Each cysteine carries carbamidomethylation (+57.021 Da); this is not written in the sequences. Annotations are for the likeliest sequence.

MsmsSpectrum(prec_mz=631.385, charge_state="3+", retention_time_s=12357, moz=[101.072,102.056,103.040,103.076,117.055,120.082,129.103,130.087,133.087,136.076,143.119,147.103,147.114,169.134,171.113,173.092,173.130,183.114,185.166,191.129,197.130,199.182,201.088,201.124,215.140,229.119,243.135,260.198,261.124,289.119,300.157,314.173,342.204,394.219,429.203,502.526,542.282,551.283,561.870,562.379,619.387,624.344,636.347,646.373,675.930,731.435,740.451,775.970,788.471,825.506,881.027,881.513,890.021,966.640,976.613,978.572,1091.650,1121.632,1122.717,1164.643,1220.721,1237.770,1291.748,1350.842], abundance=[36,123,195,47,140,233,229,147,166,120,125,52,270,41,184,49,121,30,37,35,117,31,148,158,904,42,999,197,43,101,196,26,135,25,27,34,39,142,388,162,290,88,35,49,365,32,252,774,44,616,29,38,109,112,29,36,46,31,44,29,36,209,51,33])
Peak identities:
147.114 → y1 +K
260.198 → y2 +L
966.640 → y8
561.870 → y10++ +GV
1237.770 → y11 +N[Deamidated]
619.387 → y11++
1350.842 → y12 +L
675.930 → y12++
740.451 → y13++ +E
775.970 → y14++ +A
825.506 → y15++ +V
890.021 → y16++ +E
243.135 → b2 +LE
342.204 → b3 +V
542.282 → b5 +AE
129.103 → y1-H2O
130.087 → y1-NH3
881.027 → y16-H2O++
881.513 → y16-NH3++
215.140 → a2
143.119 → internal VA-CO
169.134 → internal VP-CO
171.113 → internal VA
173.092 → internal AE-CO
197.130 → internal VP
201.088 → internal AE
201.124 → internal EV-CO
229.119 → internal EV
300.157 → internal EVA
314.173 → internal AEL
429.203 → internal EVAE
101.072 → Q immonium
102.056 → E immonium
Assignment: LEVAELN[Deamidated]GVPRLLQVLK (prob. 99%)
Modified residues: deamidation on N7
Elemental formula: C86H150N22O25
Calculated mass: 1891.1142 Da
Explained intensity: 77%
Species: Homo sapiens
Precursor neutral mass: 1891.133 Da
Residues the ladder does not order: G8-V9, P10-V15

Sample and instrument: The sample material stems from Homo sapiens. Experimental condition: method: Q Exactive, LC-MS/MS. The peptides come from proteins digested with trypsin. Ion dissociation was performed by HCD.